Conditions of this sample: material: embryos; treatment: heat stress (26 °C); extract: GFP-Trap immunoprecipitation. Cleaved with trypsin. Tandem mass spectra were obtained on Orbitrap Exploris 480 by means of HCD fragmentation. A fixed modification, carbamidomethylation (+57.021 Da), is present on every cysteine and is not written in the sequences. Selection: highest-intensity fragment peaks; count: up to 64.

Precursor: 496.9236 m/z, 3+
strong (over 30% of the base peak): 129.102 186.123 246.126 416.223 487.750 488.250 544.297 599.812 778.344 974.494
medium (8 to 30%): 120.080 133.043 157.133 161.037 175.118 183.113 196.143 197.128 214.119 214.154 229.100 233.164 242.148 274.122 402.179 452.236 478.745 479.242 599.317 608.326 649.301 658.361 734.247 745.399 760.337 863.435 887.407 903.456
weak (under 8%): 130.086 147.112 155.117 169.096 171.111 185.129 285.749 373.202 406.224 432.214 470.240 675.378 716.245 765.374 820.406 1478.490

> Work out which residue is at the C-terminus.
Arginine, R.

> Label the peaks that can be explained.
175.118 (y1 +R); 416.223 (y4 +PGS); 658.361 (y6 +NK); 745.399 (y7 +S); 373.202 (y7^2); 903.456 (y9 +GT); 452.236 (y9^2); 974.494 (y10 +A); 487.750 (y10^2); 544.297 (y11^2 +I); 608.326 (y12^2 +Q); 274.122 (b2 +CL); 402.179 (b3 +Q); 478.745 (y10-H2O^2); 479.242 (y10-NH3^2); 599.317 (y12-H2O^2); 599.812 (y12-NH3^2); 649.301 (b13-NH3^2); 133.043 (a1); 246.126 (a2); 157.133 (IA-CO internal); 185.129 (IA internal); 214.154 (LQ-CO internal); 242.148 (LQ internal); 488.250 (y10^2+i)

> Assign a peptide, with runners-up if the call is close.
CLQIAGTSNKPGSR (prob. 99%)

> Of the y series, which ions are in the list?
y1, y4, y6, y7, y9, y10, y11 and y12.